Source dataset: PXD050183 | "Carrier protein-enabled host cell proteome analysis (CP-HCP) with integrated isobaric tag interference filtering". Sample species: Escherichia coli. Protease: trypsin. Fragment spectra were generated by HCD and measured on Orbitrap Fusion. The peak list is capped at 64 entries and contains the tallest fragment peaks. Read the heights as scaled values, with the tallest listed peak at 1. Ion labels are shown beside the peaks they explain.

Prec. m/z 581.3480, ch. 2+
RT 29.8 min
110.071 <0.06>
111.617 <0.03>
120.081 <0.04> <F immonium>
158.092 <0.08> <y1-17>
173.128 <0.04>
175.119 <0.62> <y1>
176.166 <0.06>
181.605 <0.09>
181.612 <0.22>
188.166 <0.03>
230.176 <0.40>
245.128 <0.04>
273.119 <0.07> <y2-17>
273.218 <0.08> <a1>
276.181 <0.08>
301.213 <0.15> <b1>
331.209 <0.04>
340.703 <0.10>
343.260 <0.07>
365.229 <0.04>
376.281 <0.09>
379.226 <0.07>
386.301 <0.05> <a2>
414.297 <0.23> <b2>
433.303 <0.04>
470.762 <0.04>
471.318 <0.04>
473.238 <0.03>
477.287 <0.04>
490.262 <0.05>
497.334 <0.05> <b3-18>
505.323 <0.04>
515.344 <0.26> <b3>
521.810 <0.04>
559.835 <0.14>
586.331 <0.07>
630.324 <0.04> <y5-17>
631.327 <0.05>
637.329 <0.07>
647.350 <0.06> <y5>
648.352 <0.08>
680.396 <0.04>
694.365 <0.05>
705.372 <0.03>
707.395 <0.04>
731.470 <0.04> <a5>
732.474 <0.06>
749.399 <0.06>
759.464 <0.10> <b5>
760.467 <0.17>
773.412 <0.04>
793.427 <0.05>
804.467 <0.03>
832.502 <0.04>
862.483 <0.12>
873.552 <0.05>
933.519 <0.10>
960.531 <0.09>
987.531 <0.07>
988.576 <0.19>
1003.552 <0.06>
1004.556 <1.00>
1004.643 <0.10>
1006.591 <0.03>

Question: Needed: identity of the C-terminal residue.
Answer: Arginine [R].

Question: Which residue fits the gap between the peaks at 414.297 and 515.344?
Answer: The gap equals 101.047 and corresponds to threonine (T), which has a residue mass of 101.048.

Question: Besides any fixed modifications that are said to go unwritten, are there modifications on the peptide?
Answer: Yes, the peptide is modified: a TMT 6/10/11-plex tag on the N-terminus.

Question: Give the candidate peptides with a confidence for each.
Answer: [+229.1629]-ALTPFIDR (95%)

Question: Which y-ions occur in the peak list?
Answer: y1 and y5.